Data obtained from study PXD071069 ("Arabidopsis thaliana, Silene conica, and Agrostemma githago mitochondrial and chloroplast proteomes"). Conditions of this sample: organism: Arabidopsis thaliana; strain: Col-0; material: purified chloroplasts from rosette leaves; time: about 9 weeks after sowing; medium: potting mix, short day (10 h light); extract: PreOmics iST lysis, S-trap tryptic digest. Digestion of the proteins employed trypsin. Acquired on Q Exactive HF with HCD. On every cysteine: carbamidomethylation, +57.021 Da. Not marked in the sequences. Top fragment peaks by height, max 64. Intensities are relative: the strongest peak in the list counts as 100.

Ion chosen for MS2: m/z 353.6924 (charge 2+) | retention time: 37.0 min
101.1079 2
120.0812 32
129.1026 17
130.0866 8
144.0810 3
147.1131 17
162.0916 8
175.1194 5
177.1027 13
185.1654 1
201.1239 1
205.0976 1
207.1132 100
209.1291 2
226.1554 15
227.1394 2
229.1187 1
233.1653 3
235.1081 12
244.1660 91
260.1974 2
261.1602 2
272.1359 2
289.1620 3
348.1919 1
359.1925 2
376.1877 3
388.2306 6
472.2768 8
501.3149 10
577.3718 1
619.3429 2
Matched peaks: y1 +K (147.1131) | y2 +N (261.1602) | y3 +S (348.1919) | y6 +LAS (619.3429) | b2 +SL (201.1239) | b4 +AS (359.1925) | y1-18 (129.1026) | y1-17 (130.0866) | a3 (244.1660) | Imm-K (101.1079)
Proposed peptide: SLASSNK 90%
Matched intensity: 38%
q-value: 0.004
Residues the ladder does not order: A3-S4